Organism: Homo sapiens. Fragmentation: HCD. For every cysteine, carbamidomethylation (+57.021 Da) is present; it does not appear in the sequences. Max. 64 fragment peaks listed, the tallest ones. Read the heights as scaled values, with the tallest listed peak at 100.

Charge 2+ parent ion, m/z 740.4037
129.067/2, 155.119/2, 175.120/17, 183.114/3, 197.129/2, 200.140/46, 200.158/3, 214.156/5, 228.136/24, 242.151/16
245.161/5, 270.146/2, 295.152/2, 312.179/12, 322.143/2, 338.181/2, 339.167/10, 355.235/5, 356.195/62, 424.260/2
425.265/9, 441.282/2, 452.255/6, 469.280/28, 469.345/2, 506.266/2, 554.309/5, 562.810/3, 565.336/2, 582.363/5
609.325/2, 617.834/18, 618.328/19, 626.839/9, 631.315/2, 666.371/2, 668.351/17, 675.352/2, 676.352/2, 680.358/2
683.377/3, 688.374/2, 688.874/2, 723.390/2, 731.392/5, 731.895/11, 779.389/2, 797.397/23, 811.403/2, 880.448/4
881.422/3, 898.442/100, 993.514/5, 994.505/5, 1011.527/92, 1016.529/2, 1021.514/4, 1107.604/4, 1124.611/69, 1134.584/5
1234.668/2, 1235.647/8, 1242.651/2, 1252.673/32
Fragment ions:
175.120  y1
312.179  y2
425.265  y3
554.309  y4
668.351  y5
797.397  y6
898.442  y7
1011.527  y8
506.266  y8^2
1124.611  y9
562.810  y9^2
1252.673  y10
626.839  y10^2
683.377  y11^2
228.136  b2
356.195  b3
469.280  b4
582.363  b5
295.152  y2-NH3
779.389  y6-H2O
881.422  y7-NH3
993.514  y8-H2O
994.505  y8-NH3
1234.668  y10-H2O
1235.647  y10-NH3
617.834  y10-H2O^2
618.328  y10-NH3^2
338.181  b3-H2O
339.167  b3-NH3
452.255  b4-NH3
565.336  b5-NH3
200.140  a2
441.282  a4
731.392  precursor-H2O^2
731.895  precursor-NH3^2
214.156  internal LQ-CO
242.151  internal LQ
355.235  internal LQL
First choice: NLQLLTENELHR
Confidence: 99%
Modifications: none
Formula: C63H106N20O21
Theoretical neutral mass: 1478.7841 Da
Precursor error: +5.9 ppm
Explained intensity: 91%
From protein: Protein HEXIM1 (HEXIM1, O94992)
Position in protein: 336-347
Protein's organism: Homo sapiens
Precursor neutral mass: 1478.793 Da
Residues the ladder does not order: none